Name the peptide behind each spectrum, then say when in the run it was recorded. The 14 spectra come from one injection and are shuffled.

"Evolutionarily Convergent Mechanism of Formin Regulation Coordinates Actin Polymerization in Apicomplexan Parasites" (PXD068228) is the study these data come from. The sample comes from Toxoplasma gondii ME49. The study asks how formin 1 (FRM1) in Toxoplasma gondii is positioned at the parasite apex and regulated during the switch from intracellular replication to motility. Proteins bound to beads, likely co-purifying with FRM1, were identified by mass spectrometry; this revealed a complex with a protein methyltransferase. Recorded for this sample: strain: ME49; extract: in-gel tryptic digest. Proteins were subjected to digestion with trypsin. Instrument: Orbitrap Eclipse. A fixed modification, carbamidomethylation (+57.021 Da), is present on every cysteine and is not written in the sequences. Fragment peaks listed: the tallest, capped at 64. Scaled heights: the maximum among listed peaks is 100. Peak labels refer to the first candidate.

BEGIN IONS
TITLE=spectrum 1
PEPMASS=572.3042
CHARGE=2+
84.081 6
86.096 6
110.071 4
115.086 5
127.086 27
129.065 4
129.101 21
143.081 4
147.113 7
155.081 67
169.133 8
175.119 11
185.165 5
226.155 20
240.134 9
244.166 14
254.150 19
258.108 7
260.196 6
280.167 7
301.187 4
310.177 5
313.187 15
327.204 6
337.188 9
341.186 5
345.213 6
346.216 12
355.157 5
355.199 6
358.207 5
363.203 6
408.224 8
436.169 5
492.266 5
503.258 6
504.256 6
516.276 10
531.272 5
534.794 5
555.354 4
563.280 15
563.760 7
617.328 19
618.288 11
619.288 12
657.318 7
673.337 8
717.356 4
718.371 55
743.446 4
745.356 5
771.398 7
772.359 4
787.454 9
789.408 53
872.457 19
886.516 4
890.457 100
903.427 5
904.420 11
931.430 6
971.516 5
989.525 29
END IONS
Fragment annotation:
y1 +K: 147.11
y2 +P: 244.17
y3 +N: 358.21
y5 +GT: 516.28
y6 +T: 617.33
y7 +T: 718.37
y8 +A: 789.41
y9 +T: 890.46
y10 +V: 989.53
b2 +GP: 155.08
b3 +V: 254.15
b4 +T: 355.20
y1-H2O: 129.10
y3-NH3: 341.19
y8-H2O: 771.40
y10-H2O: 971.52
b4-H2O: 337.19
b5-H2O: 408.22
a2: 127.09
a3: 226.16
a4: 327.20
imm K-NH3: 84.08
Sequence: GPVTATTGTNPK (0.99)
Eluted at 14.4 min

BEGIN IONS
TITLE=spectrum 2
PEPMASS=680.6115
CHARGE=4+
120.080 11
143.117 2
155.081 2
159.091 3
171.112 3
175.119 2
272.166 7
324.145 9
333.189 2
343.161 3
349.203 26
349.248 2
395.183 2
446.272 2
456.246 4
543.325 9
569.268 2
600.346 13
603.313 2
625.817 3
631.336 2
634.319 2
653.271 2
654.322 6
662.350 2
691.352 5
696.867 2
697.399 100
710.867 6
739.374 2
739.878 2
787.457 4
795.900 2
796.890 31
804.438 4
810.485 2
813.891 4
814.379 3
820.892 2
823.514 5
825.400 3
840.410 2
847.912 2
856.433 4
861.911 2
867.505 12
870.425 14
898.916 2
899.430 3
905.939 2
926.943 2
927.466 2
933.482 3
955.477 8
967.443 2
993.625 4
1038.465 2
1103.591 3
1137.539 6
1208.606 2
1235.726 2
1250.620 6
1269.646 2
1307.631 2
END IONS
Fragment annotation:
y1 +R: 175.12
y3 +SA: 333.19
y4 +L: 446.27
y5 +P: 543.33
y5++: 272.17
y6 +G: 600.35
y7 +P: 697.40
y7++: 349.20
y8 +I: 810.49
y9 +G: 867.51
b2 +WH: 324.15
b3 +A: 395.18
b5 +EE: 653.27
b9: 1038.47
b10 +V: 1137.54
b10++: 569.27
b11 +L: 1250.62
b11++: 625.82
b12 +G: 1307.63
b12++: 654.32
b13++ +L: 710.87
b14++ +G: 739.37
b15++ +D: 796.89
b16++ +F: 870.43
b18++ +LG: 955.48
b16-NH3++: 861.91
internal AV-CO: 143.12
internal PG: 155.08
internal AV: 171.11
internal GLGD: 343.16
imm F: 120.08
imm W: 159.09
b14++ iso1: 739.88
Sequence: WHAEEKADAVLGLGDFLGIPGPLSAR (0.99)
Eluted at 104.1 min

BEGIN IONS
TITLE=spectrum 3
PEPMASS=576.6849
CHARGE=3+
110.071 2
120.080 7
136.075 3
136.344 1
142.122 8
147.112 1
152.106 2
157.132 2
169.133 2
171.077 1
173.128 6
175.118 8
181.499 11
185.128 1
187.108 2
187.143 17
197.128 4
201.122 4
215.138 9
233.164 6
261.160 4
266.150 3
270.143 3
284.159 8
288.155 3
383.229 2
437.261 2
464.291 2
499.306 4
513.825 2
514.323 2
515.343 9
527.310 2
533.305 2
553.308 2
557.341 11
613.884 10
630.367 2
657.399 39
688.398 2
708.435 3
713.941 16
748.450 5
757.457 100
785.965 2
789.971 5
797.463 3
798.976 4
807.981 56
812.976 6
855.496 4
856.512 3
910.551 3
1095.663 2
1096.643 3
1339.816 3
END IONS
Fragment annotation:
y1 +R: 175.12
y4 +AIR: 515.34
y5 +D: 630.37
y8++ +LLA: 464.29
y9++ +V: 513.83
y10++ +S: 557.34
y11++ +I: 613.88
y12++ +S: 657.40
y13++ +L: 713.94
y14++ +S: 757.46
y15++ +T: 807.98
b2 +IT: 215.14
y7-NH3: 797.46
y8-NH3: 910.55
y10-H2O: 1095.66
y10-NH3: 1096.64
y14-H2O++: 748.45
y15-H2O++: 798.98
b2-H2O: 197.13
b3-H2O: 284.16
a2: 187.14
internal LA-CO: 157.13
internal SL-CO: 173.13
internal LA: 185.13
internal SV: 187.11
internal SL: 201.12
internal SLS-H2O: 270.14
internal SLS: 288.16
y9++ iso1: 514.32
Sequence: ITSLSISVLLADAIRR (0.99)
Eluted at 103.2 min

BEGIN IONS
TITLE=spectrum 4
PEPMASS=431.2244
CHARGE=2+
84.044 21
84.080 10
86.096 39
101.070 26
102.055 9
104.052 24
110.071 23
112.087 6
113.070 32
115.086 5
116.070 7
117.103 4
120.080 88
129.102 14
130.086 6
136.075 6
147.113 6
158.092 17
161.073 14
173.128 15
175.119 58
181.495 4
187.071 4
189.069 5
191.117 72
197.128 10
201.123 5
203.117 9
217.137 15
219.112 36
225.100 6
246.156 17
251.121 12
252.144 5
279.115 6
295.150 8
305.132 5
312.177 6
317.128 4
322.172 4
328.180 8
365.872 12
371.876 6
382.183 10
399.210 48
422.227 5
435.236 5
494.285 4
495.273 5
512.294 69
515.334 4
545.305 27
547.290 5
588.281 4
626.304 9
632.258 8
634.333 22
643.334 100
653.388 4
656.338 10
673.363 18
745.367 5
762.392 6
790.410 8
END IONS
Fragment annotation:
y1 +R: 175.12
y2 +H: 312.18
y3 +S: 399.21
y4 +I: 512.29
y5 +M: 643.33
y5++: 322.17
y6 +F: 790.41
b2 +AF: 219.11
y1-NH3: 158.09
y2-NH3: 295.15
y3-NH3: 382.18
y4-H2O: 494.29
y5-NH3: 626.30
a2: 191.12
internal IS-CO: 173.13
internal IS: 201.12
internal SH: 225.10
internal FM-CO: 251.12
internal FM: 279.12
imm L/I: 86.10
imm M: 104.05
imm H: 110.07
imm R-NH3: 112.09
imm F: 120.08
Sequence: AFMISHR (0.99)
Eluted at 18.4 min

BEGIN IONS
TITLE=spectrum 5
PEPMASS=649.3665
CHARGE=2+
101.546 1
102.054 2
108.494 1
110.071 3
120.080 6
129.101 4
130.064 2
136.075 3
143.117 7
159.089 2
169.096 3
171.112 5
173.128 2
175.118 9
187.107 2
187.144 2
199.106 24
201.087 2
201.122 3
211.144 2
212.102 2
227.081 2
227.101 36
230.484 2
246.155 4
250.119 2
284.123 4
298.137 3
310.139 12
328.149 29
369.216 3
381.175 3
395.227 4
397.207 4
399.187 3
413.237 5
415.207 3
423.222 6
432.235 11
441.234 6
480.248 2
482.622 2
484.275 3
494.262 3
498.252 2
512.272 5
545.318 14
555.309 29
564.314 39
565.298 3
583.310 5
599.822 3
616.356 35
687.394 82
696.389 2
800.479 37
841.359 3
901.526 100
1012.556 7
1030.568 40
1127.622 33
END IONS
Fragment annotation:
y1 +R: 175.12
y2 +A: 246.16
y3 +W: 432.24
y4 +I: 545.32
y5 +A: 616.36
y6 +A: 687.39
y7 +I: 800.48
y8 +T: 901.53
y9 +E: 1030.57
y10 +P: 1127.62
y10++: 564.31
b2 +VA: 171.11
b4 +PE: 397.21
b5 +T: 498.25
y3-NH3: 415.21
y9-H2O: 1012.56
y10-H2O++: 555.31
b5-H2O: 480.25
a2: 143.12
a4: 369.22
internal AP: 169.10
internal PE-CO: 199.11
internal PE: 227.10
internal APE: 298.14
internal PET-H2O: 310.14
internal PET: 328.15
internal APET: 399.19
internal PETI: 441.23
internal PETIA: 512.27
internal PETIAA: 583.31
imm E: 102.05
imm W: 159.09
Sequence: VAPETIAAIWAR (0.99)
Eluted at 81.9 min

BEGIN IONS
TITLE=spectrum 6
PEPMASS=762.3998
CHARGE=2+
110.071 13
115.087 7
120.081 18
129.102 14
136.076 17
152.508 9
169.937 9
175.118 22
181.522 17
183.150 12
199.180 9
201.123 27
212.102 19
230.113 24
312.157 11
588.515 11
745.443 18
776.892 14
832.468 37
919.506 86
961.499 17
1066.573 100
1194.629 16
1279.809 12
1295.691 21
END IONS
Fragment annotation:
y1 +R: 175.12
y7: 745.44
y8 +S: 832.47
y9 +S: 919.51
y10 +F: 1066.57
y11 +Q: 1194.63
y12 +T: 1295.69
b3-H2O: 312.16
a2: 201.12
internal TQ-H2O: 212.10
internal TQ: 230.11
imm F: 120.08
Sequence: EVTQFSSALMGVVR (0.99)
Eluted at 84.6 min

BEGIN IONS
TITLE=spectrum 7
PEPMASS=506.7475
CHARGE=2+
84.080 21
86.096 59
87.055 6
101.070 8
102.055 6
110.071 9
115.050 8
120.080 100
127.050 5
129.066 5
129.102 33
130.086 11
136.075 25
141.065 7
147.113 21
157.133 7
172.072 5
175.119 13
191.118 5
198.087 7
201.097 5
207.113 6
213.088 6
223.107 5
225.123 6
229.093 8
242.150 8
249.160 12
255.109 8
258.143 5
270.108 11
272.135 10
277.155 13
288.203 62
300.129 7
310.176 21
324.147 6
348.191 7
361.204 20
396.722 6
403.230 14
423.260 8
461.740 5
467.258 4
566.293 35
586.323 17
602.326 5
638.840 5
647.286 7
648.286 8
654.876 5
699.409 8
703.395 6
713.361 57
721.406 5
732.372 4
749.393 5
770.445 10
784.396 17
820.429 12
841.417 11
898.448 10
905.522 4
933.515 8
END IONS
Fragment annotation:
y1 +R: 175.12
y2 +L: 288.20
y3 +D: 403.23
y4 +Y: 566.29
y5 +F: 713.36
y6 +A: 784.40
y7 +G: 841.42
y8 +G: 898.45
b2 +GG: 115.05
b3 +G: 172.07
b4 +G: 229.09
b5 +A: 300.13
a2: 87.06
a4: 201.10
a5: 272.14
internal GA-CO: 101.07
internal GA: 129.07
imm L/I: 86.10
imm F: 120.08
imm Y: 136.08
Sequence: GGGGAFYDLR (0.99)
Looks chimeric with: KRTESFALYIYK (3+, m/z 506.95): y1 147.11, y2 310.18, y3 423.26, y4 586.32, b5 602.33, y5 699.41, b6 749.39, y6 770.45, b7 820.43, b8 933.52
Eluted at 47.9 min

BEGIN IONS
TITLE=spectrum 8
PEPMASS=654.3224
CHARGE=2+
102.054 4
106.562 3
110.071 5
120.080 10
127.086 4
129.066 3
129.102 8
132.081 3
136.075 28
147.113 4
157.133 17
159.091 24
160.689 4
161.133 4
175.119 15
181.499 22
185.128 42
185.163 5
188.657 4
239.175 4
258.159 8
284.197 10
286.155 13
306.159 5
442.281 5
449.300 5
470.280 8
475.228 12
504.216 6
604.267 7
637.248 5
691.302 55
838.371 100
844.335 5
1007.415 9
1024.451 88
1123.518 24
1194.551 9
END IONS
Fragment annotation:
y1 +R: 175.12
y4 +NGE: 475.23
y5 +E: 604.27
y6 +S: 691.30
y7 +F: 838.37
y8 +W: 1024.45
y9 +V: 1123.52
y10 +A: 1194.55
b2 +LA: 185.13
b3 +V: 284.20
b4 +W: 470.28
y2-H2O: 286.16
y8-NH3: 1007.42
y8-NH3++: 504.22
a2: 157.13
a4: 442.28
imm E: 102.05
imm F: 120.08
imm W: 159.09
Sequence: LAVWFSENGER (0.99)
Eluted at 68.0 min

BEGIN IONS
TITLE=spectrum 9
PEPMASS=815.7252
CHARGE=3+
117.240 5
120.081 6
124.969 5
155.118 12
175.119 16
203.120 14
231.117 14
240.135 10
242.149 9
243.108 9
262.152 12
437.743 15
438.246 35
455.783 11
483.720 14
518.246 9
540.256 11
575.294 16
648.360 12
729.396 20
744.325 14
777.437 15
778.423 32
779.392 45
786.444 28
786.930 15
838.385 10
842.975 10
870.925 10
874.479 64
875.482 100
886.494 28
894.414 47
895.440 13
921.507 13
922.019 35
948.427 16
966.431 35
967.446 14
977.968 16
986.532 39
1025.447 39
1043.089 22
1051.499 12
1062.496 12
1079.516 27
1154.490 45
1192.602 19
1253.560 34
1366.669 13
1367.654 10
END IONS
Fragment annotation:
y1 +R: 175.12
y2 +S: 262.15
y5 +NQA: 575.29
y7 +GF: 779.39
y8 +D: 894.41
y9 +M: 1025.45
y10 +E: 1154.49
y11 +V: 1253.56
y12 +L: 1366.67
b7: 838.39
b8 +Q: 966.43
b8++: 483.72
b9 +L: 1079.52
b9++: 540.26
b10 +L: 1192.60
b8-H2O: 948.43
b9-NH3: 1062.50
imm F: 120.08
Sequence: EHDQTLNQLLVEMDGFNQASR (0.90)
Eluted at 93.1 min

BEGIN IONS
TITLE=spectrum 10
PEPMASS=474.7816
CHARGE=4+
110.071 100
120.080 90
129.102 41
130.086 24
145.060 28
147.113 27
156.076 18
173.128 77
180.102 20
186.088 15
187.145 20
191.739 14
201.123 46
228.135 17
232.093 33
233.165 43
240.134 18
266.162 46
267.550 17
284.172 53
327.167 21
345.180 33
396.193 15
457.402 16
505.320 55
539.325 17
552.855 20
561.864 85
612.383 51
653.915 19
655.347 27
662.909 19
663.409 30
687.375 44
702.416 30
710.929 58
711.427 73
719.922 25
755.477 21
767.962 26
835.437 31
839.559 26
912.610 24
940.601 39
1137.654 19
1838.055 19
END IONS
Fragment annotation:
y1 +K: 147.11
y2 +H: 284.17
y8++: 505.32
y9++ +I: 561.86
y10++ +T: 612.38
y11++ +T: 662.91
y12++ +N: 719.92
b2 +LS: 201.12
b4 +GS: 345.18
y1-H2O: 129.10
y1-NH3: 130.09
y2-H2O: 266.16
y11-H2O++: 653.92
y12-H2O++: 710.93
y12-NH3++: 711.43
y13-NH3++: 767.96
b3-H2O: 240.13
b4-H2O: 327.17
b7-H2O: 655.35
a2: 173.13
internal SG: 145.06
internal LN: 228.14
internal SGS: 232.09
imm H: 110.07
imm F: 120.08
y11++ iso1: 663.41
Sequence: LSGSLNTTIVRPLLFHK (0.99)
Eluted at 73.8 min

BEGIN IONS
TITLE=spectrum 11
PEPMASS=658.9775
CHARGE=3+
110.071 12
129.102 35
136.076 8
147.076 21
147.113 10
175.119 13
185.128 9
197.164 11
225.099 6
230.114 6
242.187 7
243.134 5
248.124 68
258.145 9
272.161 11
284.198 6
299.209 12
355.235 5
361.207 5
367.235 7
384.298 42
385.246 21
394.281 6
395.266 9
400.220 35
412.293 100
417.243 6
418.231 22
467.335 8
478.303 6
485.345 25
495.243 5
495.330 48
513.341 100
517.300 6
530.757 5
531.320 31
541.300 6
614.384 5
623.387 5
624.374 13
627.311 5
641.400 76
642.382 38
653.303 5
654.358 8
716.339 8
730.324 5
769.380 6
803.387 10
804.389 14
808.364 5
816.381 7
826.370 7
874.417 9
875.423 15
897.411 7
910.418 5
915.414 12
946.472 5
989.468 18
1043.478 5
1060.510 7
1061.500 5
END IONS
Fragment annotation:
y1 +K: 147.11
y4 +LEQ: 517.30
y5 +H: 654.36
y6 +D: 769.38
y8 +GY: 989.47
y8++: 495.24
y9 +A: 1060.51
y9++: 530.76
y12++ +SSA: 653.30
b3 +GVT: 258.15
b10: 915.41
b12 +AG: 1043.48
b9-H2O: 826.37
b10-H2O: 897.41
a2: 129.10
imm H: 110.07
imm Y: 136.08
Sequence: GVTSHSTSSAAGYDHLEQK (0.99)
Eluted at 18.0 min

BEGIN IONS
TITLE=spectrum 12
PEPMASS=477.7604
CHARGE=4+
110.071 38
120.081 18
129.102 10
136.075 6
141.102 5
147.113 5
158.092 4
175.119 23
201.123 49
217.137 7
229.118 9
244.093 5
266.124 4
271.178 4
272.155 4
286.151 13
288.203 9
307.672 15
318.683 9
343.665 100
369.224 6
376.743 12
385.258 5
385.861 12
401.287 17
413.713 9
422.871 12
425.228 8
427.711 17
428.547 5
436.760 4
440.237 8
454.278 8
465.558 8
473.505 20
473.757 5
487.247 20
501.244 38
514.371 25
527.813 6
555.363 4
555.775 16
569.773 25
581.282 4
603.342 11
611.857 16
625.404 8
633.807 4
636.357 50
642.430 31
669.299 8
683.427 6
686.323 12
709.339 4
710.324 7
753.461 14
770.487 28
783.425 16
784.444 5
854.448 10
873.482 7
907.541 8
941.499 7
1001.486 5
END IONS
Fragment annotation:
y1 +R: 175.12
y2 +L: 288.20
y3 +L: 401.29
y4 +L: 514.37
y5 +Q: 642.43
y6 +Q: 770.49
y7 +H: 907.54
y7++: 454.28
y8++ +F: 527.81
y10++ +PA: 611.86
b4++: 286.15
b5 +D: 686.32
b5++: 343.67
b7++ +PA: 427.71
b8 +F: 1001.49
b8++: 501.24
b9++ +H: 569.77
b10++ +Q: 633.81
b10+++: 422.87
b11+++ +Q: 465.56
y1-NH3: 158.09
y2-NH3: 271.18
y5-NH3: 625.40
y6-NH3: 753.46
y10-NH3++: 603.34
b3-NH3: 425.23
b5-NH3: 669.30
p-NH3++++: 473.51
internal HQ: 266.12
internal PAFHQ: 581.28
internal PAFHQQ: 709.34
imm H: 110.07
imm F: 120.08
p-NH3++++ iso1: 473.76
Sequence: RREEDPAFHQQLLLR (0.99)
Looks chimeric with: DLSSSSAFPVHQR (3+, m/z 477.57): b2 229.12, y3 440.24, y5 636.36, y6 783.43, y8 941.50
Eluted at 38.8 min

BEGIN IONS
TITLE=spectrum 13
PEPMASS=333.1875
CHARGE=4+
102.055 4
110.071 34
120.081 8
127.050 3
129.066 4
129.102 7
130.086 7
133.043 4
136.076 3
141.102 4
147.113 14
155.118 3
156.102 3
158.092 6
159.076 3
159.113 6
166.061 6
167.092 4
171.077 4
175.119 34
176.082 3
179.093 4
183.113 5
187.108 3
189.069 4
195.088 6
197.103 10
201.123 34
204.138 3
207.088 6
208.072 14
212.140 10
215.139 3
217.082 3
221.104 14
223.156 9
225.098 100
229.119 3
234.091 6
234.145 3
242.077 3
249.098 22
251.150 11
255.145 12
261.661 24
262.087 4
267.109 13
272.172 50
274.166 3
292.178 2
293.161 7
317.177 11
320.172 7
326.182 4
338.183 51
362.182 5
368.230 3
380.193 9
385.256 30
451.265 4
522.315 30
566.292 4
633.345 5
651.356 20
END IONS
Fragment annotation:
y1 +R: 175.12
y2 +P: 272.17
y3 +L: 385.26
y4 +H: 522.32
y4++: 261.66
y5 +E: 651.36
y5++: 326.18
b2 +SH: 225.10
b3 +I: 338.18
b4 +L: 451.27
b5 +D: 566.29
y1-NH3: 158.09
y2-NH3: 255.15
y3-NH3: 368.23
y5-H2O: 633.35
y5-H2O++: 317.18
b2-H2O: 207.09
b3-H2O: 320.17
a2: 197.10
internal LD-CO: 201.12
internal HI-CO: 223.16
internal LD: 229.12
internal EH-H2O: 249.10
internal HI: 251.15
internal EH: 267.11
internal IEH-H2O: 362.18
internal IEH: 380.19
imm E: 102.06
imm H: 110.07
Sequence: SHILDIEHLPR (0.99)
Eluted at 50.5 min

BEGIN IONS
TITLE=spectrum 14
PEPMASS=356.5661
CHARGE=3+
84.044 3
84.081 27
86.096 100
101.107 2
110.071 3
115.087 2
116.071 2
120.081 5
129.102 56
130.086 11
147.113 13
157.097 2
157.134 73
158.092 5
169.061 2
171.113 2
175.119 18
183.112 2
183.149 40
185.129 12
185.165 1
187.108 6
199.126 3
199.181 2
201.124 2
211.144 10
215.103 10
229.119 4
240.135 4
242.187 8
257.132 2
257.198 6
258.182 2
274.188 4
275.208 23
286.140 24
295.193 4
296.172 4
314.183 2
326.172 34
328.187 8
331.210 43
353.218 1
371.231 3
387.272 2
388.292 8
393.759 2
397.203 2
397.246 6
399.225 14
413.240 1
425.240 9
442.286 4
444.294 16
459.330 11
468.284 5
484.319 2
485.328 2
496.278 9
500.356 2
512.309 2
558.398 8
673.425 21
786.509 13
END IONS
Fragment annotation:
y1 +K: 147.11
y2 +K: 275.21
y3 +I: 388.29
y4 +A: 459.33
y5 +V: 558.40
y6 +D: 673.43
y7 +L: 786.51
y7++: 393.76
y8++ +P: 442.29
y8+++: 295.19
b2 +AL: 185.13
y1-H2O: 129.10
y1-NH3: 130.09
y2-H2O: 257.20
y2-NH3: 258.18
a2: 157.13
internal VA: 171.11
internal LP-CO: 183.15
internal DV-CO: 187.11
internal LD-CO: 201.12
internal LP: 211.14
internal DV: 215.10
internal LD: 229.12
internal IK: 242.19
internal DVA: 286.14
internal PLD: 326.17
internal LDV: 328.19
internal LDVA: 399.23
internal PLDV: 425.24
internal PLDVA: 496.28
imm K-NH3: 84.08
imm L/I: 86.10
imm K: 101.11
Sequence: ALPLDVAIKK (0.99)
Eluted at 49.9 min